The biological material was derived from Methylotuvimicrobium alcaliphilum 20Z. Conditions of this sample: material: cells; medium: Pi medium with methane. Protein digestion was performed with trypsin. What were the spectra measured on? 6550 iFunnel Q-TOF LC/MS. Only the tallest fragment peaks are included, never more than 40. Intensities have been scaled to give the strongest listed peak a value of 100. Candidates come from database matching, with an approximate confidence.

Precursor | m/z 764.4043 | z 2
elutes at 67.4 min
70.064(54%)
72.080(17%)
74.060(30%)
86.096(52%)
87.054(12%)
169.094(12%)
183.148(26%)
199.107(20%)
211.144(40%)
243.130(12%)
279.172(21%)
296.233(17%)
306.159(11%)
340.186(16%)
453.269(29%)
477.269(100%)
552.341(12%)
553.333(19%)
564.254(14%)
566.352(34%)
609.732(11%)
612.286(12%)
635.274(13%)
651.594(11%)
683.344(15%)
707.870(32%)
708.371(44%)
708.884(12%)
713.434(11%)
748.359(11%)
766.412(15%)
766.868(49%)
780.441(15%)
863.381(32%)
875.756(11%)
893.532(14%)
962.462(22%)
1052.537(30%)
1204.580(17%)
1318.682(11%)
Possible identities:
- IPLELVDIAEEMR, probability 0.99
Chemical formula: C67H114N16O22S
Theoretical neutral mass: 1526.8014 Da
Precursor mass error: -4.8 ppm
Bond coverage: 10 of 12
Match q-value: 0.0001
Taxon: Methylotuvimicrobium alcaliphilum
Observed mass: 1526.794 Da
Peak labels:
70.064: Imm-P
72.080: Imm-V
86.096: Imm-L/I
183.148: a2
211.144: b2
296.233: a3
306.159: y2
340.186: int. PLE
453.269: b4
552.341: int. PLELV
564.254: y4
566.352: b5
635.274: y5
707.870: y12 2+
708.371: y12 2+ iso1
748.359: y6
780.441: b7
863.381: y7
893.532: b8
962.462: y8
1204.580: y10